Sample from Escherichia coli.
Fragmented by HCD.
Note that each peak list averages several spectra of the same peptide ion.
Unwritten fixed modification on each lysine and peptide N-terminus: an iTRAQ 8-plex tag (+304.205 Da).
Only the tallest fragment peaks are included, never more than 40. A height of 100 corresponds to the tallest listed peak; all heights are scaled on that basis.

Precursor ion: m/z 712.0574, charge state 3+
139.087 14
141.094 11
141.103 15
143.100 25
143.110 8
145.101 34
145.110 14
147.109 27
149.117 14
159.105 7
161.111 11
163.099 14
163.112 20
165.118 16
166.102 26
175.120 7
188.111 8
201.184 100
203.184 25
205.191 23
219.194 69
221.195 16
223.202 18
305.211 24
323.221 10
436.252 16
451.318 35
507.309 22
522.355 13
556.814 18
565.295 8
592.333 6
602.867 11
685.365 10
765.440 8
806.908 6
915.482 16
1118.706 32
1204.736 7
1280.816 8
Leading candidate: MEKDAADNEAK [99%]
Molecular formula: C69[13C]21H152N23[15N]3O30S; Bonds covered: 7 of 10; Protein: FKBP-type peptidyl-prolyl cis-trans isomerase FkpA (fkpA, P45523); Residues: 117-127; Protein's organism: Escherichia coli
Fragment matches: y1 451.318 | whole tag 305.211 | b4++ 556.814 | b1 436.252 | y2 522.355 | b7++ 685.365 | y4 765.440 | b2 565.295 | b5++ 592.333 | b9++ 806.908